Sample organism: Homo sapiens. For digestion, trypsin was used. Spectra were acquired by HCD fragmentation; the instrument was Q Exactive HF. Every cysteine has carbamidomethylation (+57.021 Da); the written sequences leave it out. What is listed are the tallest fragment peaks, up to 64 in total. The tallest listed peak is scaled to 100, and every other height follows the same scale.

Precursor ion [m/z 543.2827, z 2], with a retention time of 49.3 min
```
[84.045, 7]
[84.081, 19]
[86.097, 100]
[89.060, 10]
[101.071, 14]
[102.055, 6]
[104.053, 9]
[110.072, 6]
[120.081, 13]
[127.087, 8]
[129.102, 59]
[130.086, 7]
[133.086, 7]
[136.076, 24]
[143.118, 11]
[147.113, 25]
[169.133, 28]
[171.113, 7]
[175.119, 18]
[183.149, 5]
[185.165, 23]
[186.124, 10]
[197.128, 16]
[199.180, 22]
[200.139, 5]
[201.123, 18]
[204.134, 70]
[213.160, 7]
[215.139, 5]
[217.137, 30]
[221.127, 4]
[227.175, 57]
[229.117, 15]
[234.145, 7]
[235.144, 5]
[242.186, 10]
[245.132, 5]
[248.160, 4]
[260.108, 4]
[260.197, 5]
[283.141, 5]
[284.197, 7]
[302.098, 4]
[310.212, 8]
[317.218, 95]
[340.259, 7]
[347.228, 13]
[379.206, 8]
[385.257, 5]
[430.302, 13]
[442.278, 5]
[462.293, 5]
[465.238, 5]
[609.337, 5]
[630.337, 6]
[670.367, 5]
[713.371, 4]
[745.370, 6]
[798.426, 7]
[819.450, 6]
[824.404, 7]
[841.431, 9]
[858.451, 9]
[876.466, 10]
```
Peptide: IMQK[Carbamyl]YGFR - tentative, 45%; something else - tentative, 55%
Peak identities:
- 84.045: imm Q-NH3
- 86.097: imm L/I
- 101.071: imm Q
- 104.053: imm M
- 120.081: imm F
- 136.076: imm Y
- 175.119: y1
- 217.137: a2
- 245.132: b2
- 379.206: y3
- 713.371: y5
- 824.404: y6-NH3
- 841.431: y6